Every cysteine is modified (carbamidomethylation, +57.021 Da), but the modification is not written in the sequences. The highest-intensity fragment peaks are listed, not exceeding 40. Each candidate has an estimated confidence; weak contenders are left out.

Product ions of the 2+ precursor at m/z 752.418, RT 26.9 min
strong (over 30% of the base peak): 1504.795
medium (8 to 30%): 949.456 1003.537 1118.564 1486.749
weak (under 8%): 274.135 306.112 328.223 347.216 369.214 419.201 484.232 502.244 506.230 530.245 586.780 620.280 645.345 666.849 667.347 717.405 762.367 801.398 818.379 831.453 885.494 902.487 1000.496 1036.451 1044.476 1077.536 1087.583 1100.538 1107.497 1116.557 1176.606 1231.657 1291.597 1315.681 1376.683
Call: TLIVKPDNSFELK (prob. 40%)
Observed mass: 1502.821 Da
Explained peaks: y8 = 949.456; y9 = 1077.536; y10 = 1176.606; b3 = 328.223

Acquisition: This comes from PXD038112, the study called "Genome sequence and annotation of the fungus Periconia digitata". The sample was sourced from Periconia digitata. Peptides were generated by digestion with trypsin. Recorded on timsTOF Pro.